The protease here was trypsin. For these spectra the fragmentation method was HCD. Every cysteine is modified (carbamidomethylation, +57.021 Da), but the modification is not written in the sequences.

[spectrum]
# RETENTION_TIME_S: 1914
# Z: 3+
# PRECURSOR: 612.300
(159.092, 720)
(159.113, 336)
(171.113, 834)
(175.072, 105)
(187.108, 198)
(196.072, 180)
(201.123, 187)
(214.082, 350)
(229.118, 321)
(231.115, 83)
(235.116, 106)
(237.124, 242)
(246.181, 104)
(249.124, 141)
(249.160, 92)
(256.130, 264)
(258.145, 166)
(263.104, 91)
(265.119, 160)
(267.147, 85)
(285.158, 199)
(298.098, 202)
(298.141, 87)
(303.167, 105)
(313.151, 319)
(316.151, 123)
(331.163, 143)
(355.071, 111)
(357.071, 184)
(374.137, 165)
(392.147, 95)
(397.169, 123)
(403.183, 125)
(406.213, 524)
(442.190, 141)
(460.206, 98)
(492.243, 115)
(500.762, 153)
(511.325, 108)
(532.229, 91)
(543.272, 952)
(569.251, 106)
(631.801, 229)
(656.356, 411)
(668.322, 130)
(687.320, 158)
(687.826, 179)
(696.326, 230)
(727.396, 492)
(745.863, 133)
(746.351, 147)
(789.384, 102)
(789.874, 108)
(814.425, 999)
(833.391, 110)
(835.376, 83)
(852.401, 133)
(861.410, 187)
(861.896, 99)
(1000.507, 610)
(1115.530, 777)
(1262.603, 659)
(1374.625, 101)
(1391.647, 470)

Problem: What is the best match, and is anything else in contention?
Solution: IGSSVEFDWSAIHCVK
Conf.: 99%

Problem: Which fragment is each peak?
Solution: 159.09: imm(W); 159.11: int. SV-CO; 171.11: b2; 175.07: int. SS; 187.11: int. SV; 201.12: int. VE-CO; 229.12: int. VE; 246.18: y2; 258.15: b3; 263.10: int. FD; 298.10: int. HC; 298.14: int. SVE-H2O; 316.15: int. SVE; 331.16: int. GSSV; 374.14: int. EFD-H2O; 392.15: int. EFD; 397.17: int. HCV; 403.18: int. SSVE; 406.21: y3; 492.24: y8-NH3(2+); 500.76: y8(2+); 543.27: y4; 631.80: y10(2+); 656.36: y5; 687.32: y11-H2O(2+); 687.83: y11-H2O(2+) iso1; 696.33: y11(2+); 727.40: y6; 745.86: y12(2+); 789.38: y13(2+); 814.43: y7; 835.38: b8; 852.40: y15-H2O(2+); 861.41: y15(2+); 1000.51: y8; 1115.53: y9; 1262.60: y10; 1374.63: y11-NH3; 1391.65: y11

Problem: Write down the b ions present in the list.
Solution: b2, b3 and b8.